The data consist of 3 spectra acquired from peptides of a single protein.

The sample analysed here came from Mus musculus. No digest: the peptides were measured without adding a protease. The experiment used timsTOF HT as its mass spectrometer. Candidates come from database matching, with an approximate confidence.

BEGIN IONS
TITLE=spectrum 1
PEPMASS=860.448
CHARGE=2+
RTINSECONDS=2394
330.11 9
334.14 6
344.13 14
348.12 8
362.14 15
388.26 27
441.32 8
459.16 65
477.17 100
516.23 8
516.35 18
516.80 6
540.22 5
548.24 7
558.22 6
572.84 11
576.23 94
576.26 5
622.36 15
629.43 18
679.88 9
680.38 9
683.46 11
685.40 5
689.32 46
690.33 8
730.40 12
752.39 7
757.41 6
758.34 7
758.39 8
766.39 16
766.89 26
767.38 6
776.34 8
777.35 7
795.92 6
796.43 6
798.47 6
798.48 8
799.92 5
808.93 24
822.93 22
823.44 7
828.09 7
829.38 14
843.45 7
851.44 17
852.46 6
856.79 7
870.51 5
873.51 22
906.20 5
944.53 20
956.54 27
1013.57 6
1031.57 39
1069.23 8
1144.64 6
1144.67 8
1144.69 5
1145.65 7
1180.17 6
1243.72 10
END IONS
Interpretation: [Acetyl]-SMTDVLSAEDIKKAIG 0.99
Peak assignments:
m/z 477.17: b4
m/z 576.23: b5
m/z 459.16: b4-H2O
m/z 689.32: b6
m/z 1031.57: y10
m/z 388.26: y4
m/z 766.89: b14^2+i
m/z 822.93: b15^2
m/z 873.51: y8
m/z 944.53: y9
m/z 629.43: y6
m/z 516.35: y5
m/z 851.44: parent-H2O^2
m/z 766.39: b14^2
m/z 362.14: b3
m/z 622.36: y12^2
m/z 829.38: b8-H2O
m/z 344.13: b3-H2O
m/z 730.40: y14^2
m/z 572.84: y11^2
m/z 1243.72: y12
m/z 680.38: y13^2+i
m/z 679.88: y13^2
m/z 330.11: internal MTD-H2O
m/z 441.32: internal IKKA
m/z 776.34: b7
m/z 348.12: internal MTD
m/z 1144.67: y11
m/z 758.34: b7-H2O
m/z 558.22: b5-H2O
m/z 795.92: y15^2
m/z 1013.57: y10-H2O
m/z 334.14: a3

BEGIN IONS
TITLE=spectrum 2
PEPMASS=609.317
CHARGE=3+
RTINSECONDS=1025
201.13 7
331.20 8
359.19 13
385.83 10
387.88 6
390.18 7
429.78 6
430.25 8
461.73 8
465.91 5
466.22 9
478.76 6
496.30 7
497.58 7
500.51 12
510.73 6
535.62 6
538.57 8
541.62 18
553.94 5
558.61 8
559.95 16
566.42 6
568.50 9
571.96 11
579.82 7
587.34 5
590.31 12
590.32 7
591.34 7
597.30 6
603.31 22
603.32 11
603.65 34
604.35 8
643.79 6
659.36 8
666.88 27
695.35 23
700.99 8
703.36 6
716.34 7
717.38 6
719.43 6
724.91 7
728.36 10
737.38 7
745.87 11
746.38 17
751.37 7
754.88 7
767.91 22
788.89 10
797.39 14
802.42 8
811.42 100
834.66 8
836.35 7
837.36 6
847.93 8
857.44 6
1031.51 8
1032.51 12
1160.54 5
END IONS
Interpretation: GFSSDARDLSAKETKTL 0.99
Peak assignments:
m/z 811.42: y15^2
m/z 603.65: parent-NH3^3
m/z 666.88: y12^2
m/z 603.31: parent-H2O^3
m/z 767.91: y14^2
m/z 797.39: b15^2
m/z 359.19: internal KET
m/z 590.31: y16^3
m/z 788.89: b15-NH3^2
m/z 466.22: b9-H2O^2
m/z 331.20: internal TKT
m/z 847.93: b16^2
m/z 802.42: y15-H2O^2
m/z 430.25: y8-H2O^2
m/z 591.34: y5
m/z 836.35: b8
m/z 719.43: y6

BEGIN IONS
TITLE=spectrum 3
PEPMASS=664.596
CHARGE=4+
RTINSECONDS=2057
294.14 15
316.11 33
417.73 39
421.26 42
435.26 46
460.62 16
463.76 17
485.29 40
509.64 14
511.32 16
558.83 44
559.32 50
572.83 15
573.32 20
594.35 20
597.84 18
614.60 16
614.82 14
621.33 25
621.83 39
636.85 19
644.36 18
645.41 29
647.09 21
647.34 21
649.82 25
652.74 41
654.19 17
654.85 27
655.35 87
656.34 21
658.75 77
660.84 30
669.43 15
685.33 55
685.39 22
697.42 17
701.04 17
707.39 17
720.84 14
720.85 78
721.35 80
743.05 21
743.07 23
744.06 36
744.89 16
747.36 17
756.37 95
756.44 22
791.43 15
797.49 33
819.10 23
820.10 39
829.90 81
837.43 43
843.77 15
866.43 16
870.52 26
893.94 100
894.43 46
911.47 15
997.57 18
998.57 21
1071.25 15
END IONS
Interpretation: AEDIKKAIGAFAAADSFDHKKFFQ 0.99
Peak assignments:
m/z 893.94: y16^2
m/z 756.37: y13^2
m/z 829.90: y14^2
m/z 721.35: y12^2+i
m/z 720.85: y12^2
m/z 685.33: y11^2
m/z 435.26: b8^2
m/z 417.73: y6^2
m/z 316.11: b3
m/z 649.82: y10^2
m/z 819.10: y22^3
m/z 756.44: b7
m/z 685.39: b6
m/z 743.05: y20^3
m/z 998.57: b10+i
m/z 997.57: b10
m/z 463.76: b9^2
m/z 747.36: y13-H2O^2
m/z 697.42: y5
m/z 572.83: b11^2
m/z 911.47: b18^2
m/z 294.14: y2

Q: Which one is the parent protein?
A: Parvalbumin alpha (Pvalb, P32848).

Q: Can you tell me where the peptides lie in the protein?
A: SMTDVLSAEDIKKAIG (2-17), AEDIKKAIGAFAAADSFDHKKFFQ (9-32), GFSSDARDLSAKETKTL (70-86).

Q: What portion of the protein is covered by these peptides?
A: Sequence coverage is 44% (48 of 110 residues).